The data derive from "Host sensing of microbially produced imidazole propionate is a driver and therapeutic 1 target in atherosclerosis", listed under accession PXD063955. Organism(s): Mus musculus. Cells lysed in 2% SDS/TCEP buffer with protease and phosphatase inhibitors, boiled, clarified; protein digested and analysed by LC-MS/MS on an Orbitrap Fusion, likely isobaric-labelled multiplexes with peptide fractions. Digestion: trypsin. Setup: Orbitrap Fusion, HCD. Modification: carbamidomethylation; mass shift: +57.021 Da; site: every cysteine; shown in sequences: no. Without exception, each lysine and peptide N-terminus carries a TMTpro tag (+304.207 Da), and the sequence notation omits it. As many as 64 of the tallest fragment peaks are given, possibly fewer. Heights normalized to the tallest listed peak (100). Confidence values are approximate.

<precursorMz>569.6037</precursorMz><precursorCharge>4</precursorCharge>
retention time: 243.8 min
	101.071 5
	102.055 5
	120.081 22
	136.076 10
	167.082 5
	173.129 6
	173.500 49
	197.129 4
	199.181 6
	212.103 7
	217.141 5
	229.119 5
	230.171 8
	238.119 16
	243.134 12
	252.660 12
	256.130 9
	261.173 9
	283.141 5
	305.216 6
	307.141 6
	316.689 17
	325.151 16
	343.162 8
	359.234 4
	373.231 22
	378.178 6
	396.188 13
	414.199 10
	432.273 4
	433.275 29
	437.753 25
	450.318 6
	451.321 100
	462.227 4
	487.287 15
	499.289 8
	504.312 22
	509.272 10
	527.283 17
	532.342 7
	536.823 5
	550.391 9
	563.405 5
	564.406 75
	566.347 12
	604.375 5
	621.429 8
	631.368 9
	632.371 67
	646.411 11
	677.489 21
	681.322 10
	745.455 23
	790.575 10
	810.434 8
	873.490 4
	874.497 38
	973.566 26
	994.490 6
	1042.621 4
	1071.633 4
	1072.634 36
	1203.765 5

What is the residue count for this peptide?
The peptide is 16 residues long.

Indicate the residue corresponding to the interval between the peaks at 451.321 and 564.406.
The gap is 113.085, which matches leucine or isoleucine (L/I), residue mass 113.084.

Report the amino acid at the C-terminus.
Lysine, i.e. K.

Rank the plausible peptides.
1. QAQIEVVPSASALIIK (almost certain, 99%)

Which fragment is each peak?
imm Q at 101.071, imm E at 102.055, int. VP at 197.129, int. EV at 229.119, int. PSA-H2O at 238.119, int. IE at 243.134, int. PSA at 256.130, whole tag at 305.216, int. PSAS at 343.162, int. PSASA at 414.199, b1 at 433.275, y1 at 451.321, b2-NH3 at 487.287, b2 at 504.312, int. PSASAL at 527.283, y2 at 564.406, a3 at 604.375, b3 at 632.371, y3 at 677.489, b4 at 745.455, y4 at 790.575, b5 at 874.497, b6 at 973.566, b7 at 1072.634, y9 at 1203.765

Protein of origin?
Large ribosomal subunit protein uL11 (Rpl12, P35979), residues 68 to 83.